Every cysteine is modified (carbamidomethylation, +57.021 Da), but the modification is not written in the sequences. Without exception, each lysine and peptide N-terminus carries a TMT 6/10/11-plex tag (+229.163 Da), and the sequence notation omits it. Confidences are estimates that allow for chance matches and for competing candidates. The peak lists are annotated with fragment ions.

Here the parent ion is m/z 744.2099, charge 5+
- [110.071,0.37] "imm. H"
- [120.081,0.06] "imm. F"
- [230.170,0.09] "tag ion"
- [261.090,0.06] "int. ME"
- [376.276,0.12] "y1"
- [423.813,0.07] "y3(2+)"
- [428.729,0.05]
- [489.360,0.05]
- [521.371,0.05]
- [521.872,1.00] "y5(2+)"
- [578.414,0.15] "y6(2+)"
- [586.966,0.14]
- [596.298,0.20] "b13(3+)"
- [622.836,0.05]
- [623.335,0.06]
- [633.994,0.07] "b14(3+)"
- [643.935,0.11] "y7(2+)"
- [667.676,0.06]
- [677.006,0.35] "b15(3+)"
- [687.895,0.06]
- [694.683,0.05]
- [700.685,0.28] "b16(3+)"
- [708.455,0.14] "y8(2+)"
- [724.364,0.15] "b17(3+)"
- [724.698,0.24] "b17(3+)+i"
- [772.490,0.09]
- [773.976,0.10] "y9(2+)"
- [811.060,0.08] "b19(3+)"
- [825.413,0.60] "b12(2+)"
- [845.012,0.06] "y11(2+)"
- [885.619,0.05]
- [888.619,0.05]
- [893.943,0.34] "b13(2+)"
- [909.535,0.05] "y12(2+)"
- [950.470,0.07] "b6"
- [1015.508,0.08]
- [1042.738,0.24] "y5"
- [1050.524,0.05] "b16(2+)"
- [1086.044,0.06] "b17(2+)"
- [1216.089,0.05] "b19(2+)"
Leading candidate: ELFESDLDRISDHLEAAMEMIPVLKK [99%]
Error: -0.2 ppm | Matched intensity: 86% | Bond coverage: 13 of 25 | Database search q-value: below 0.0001

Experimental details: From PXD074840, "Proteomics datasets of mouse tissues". Taxon: Mus musculus. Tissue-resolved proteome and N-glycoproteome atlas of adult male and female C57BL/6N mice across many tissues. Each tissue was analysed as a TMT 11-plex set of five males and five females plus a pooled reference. Sample conditions: strain: C57BL/6N; sex: male and female mixed in TMT set. Protein digestion was performed with trypsin. Spectra were recorded on Orbitrap Exploris 240 using HCD fragmentation.